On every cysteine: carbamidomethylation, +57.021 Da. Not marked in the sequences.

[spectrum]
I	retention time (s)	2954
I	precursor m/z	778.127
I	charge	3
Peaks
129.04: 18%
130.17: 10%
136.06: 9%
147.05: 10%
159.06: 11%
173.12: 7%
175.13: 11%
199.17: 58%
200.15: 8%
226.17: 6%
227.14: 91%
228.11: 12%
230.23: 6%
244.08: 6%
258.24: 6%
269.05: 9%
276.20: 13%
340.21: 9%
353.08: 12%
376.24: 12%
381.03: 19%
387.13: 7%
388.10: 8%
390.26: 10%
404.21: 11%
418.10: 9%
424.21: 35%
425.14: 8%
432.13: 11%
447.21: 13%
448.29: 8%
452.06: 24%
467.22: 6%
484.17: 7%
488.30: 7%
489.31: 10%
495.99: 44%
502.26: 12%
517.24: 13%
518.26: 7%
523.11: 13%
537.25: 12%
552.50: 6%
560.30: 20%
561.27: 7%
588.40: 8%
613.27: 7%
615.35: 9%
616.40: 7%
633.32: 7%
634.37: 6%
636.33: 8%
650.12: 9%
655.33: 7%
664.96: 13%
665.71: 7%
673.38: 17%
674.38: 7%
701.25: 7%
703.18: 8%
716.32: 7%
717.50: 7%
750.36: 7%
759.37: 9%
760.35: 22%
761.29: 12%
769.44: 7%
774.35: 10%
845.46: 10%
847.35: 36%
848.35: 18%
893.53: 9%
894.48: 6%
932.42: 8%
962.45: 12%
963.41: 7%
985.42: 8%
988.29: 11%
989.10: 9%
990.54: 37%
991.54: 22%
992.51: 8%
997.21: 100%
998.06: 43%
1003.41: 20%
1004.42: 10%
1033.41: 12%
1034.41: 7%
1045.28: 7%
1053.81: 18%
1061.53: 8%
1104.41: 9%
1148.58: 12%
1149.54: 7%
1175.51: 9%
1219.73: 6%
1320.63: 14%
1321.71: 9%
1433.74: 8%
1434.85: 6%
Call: LLIPGNYKLTASAPGYLAITKK (very high)
Modifications: none; Species: Homo sapiens
Peak labels:
* 997.21 = y19(2+)
* 227.14 = b2
* 199.17 = a2
* 495.99 = y9(2+)
* 990.54 = y9
* 991.54 = y9 iso1
* 560.30 = y5
* 129.04 = y1-H2O
* 1053.81 = y20(2+)
* 673.38 = y6
* 1320.63 = y13
* 447.21 = y8(2+)
* 1148.58 = y11
* 376.24 = y3
* 147.05 = y1
* 489.31 = y4
* 1321.71 = y13 iso1
* 136.06 = immonium Y
* 893.53 = y8
* 340.21 = b3
* 636.33 = b12(2+)
* 1433.74 = y14
* 1061.53 = y10
* 717.50 = y14(2+)
* 1149.54 = y11 iso1
* 655.33 = y6-H2O
* 674.38 = y6 iso1
* 561.27 = y5 iso1
* 1219.73 = y12
* 894.48 = y8 iso1
* 1434.85 = y14 iso1

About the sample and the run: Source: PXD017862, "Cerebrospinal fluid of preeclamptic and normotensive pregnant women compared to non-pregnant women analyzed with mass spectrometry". The sample comes from Homo sapiens. Conditions of this sample: material: cerebrospinal fluid. Cleaved with trypsin. The measurements used Orbitrap Fusion Lumos as the mass spectrometer and HCD for fragmentation. The fragment scans are low resolution (about ±0.5 m/z).